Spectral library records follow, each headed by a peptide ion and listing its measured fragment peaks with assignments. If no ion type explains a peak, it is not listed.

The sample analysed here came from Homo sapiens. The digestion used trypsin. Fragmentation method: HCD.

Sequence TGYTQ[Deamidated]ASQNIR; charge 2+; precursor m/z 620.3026
[131.082,62] a2
[136.076,1000] imm. Y
[159.077,107] b2
[175.119,149] y1
[198.087,35] int. SQ-H2O
[203.103,41] int. TQ[Deamidated]-CO
[216.098,45] int. SQ
[231.098,56] int. TQ[Deamidated]
[237.124,69] int. YT-CO
[247.107,61] int. YT-H2O
[265.119,74] int. YT
[288.203,37] y2
[304.130,64] b3-H2O
[322.140,165] b3
[385.218,38] y3-NH3
[402.246,84] y3
[405.177,75] b4-H2O
[423.187,45] b4
[530.305,64] y4
[532.263,42] y9-H2O++
[534.218,31] b5-H2O
[560.770,25] y10-H2O++
[617.337,291] y5
[670.363,30] y6-H2O
[671.348,30] y6-NH3
[688.374,570] y6
[799.407,73] y7-H2O
[800.392,47] y7-NH3
[817.417,561] y7
[900.456,40] y8-H2O
[901.438,28] y8-NH3
[918.465,764] y8
[1081.528,104] y9
[1138.550,65] y10
Reliability: 99%